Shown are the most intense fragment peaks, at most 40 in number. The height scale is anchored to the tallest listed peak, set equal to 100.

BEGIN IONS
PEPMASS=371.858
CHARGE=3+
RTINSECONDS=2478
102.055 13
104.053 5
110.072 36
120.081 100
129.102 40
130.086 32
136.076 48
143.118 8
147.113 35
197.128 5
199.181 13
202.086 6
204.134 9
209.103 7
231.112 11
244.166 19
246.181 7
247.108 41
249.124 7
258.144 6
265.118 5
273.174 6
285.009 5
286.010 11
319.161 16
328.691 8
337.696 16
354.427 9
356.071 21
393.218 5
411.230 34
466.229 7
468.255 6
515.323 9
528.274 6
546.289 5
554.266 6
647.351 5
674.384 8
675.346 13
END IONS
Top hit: EYFERLEK
Est. probability: 99%
Mods: none
Chemical formula: C51H76N12O16
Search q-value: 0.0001
Organism: Mus musculus
Precursor neutral mass: 1112.552 Da
Order taken from the database: E1-Y2, R5-E7
Assigned peaks:
Imm-F	120.08
Imm-Y	136.08
y1-H2O	129.10
y1	147.11
y6 2+	411.23
y1-NH3	130.09
y5 2+	337.70
a1	102.06
y5-H2O 2+	328.69
y5	674.38
y4 2+	273.17
y2-H2O	258.14
a2	265.12

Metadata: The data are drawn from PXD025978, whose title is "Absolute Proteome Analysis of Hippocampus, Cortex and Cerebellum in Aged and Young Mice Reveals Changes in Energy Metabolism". Sample: Mus musculus. Conditions of this sample: strain: C57BL/10J; extract: SDS lysate, MED FASP LysC and trypsin digest. The proteins were cleaved with trypsin. Instrument: Q Exactive HF; fragmentation: HCD.